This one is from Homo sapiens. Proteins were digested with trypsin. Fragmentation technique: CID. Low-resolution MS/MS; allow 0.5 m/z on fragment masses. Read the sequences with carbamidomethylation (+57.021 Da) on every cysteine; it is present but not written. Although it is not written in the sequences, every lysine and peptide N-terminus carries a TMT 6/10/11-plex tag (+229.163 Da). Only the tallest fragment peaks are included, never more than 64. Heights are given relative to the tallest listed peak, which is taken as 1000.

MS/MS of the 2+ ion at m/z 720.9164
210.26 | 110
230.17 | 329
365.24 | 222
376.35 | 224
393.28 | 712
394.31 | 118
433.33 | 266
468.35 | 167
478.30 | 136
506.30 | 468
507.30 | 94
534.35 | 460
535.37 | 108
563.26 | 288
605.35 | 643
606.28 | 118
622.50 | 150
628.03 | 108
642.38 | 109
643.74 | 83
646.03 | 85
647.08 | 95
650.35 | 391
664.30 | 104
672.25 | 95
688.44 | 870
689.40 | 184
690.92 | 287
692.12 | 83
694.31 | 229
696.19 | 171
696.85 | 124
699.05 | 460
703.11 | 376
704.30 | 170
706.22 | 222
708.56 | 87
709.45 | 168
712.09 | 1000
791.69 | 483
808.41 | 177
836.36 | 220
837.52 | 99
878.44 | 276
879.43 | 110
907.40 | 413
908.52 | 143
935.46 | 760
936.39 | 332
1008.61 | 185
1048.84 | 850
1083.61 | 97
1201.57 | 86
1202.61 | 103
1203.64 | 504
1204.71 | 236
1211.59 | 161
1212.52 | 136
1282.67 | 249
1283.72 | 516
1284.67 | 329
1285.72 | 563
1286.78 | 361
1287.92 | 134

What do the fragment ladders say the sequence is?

With m/z 720.9164 and charge 2+, the precursor has a neutral mass of 1439.818 Da.

From a start of water plus a proton (19.018), the y ions read from the C-terminal end:
y1 376.35: +357.33 = K(+229.16)
y2 433.33: +56.98 = G
y3 534.35: +101.02 = T
y4 605.35: +71.00 = A
y6 878.44: +273.09 = a gap that could be C(+57.02) + L/I, or S + W
y7 935.46: +57.02 = G
Step from the final y ion to the whole peptide (MH+): 505.37 = a gap that could be E + F, or E + M(+15.99), or L/I + Y, after taking off the terminal +229.16

b series | from N-terminus | start H+ (1.007):
b1 393.28: +392.27 = Y with the terminal +229.16
b2 506.30: +113.02 = L/I
b3 563.26: +56.96 = G
b4 650.35: +87.09 = S
b5 836.36: +186.01 = W
b6 907.40: +71.04 = A
b7 1008.61: +101.21 = T
Last b ion to whole peptide (MH+, less water): 414.20 = a gap that could be G + K(+229.16)

The match is YLGSWATGK (calculated mass 1439.818 Da). Note that the steps do not separate L from I.

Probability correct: 99%
What each peak is:
y1	376.35
y2	433.33
y3	534.35
y4	605.35
y6	878.44
y7	935.46
y7²⁺	468.35
b1	393.28
b2	506.30
b3	563.26
b4	650.35
b5	836.36
b6	907.40
b7	1008.61
a1	365.24
a2	478.30
a5	808.41
parent-H2O²⁺	712.09
b1+i	394.31
b2+i	507.30
y4+i	606.28
b5+i	837.52
y6+i	879.43
b6+i	908.52
y7+i	936.39